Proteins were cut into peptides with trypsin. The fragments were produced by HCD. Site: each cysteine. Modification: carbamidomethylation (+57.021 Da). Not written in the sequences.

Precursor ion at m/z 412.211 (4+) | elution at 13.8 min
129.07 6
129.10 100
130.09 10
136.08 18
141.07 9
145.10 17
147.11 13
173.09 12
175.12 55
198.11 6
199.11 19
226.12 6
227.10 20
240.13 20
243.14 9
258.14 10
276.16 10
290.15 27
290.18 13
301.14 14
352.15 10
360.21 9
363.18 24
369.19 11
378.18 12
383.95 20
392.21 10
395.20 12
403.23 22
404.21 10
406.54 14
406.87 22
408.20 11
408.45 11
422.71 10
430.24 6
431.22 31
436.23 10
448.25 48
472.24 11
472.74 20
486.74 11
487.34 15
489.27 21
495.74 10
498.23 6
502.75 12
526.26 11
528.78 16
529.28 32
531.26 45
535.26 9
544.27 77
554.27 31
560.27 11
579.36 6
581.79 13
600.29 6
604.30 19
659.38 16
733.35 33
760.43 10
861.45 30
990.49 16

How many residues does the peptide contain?
14 residues long.

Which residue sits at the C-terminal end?
R (arginine).

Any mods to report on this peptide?
No, none.

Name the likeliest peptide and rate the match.
KNSTQPEKESNLDR (confident)

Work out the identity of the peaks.
175.12	y1+
226.12	b2-NH3+
243.14	b2+
290.15	y2+
363.18	y9+++
403.23	y3+
422.71	y7-NH3++
431.22	b4+
486.74	y8-H2O++
495.74	y8++
544.27	y9++
604.30	y5+
733.35	y6+
861.45	y7+
990.49	y8+

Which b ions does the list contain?
b2 and b4.

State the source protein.
E3 ubiquitin-protein ligase RBBP6 (RBBP6, Q7Z6E9), residues 1420 to 1433.

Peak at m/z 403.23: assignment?
At m/z 403.23: y3+, corresponding to the last 3 residues (LDR), charge 1+.

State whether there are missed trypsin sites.
The number of missed sites is 2: after K1 and K8.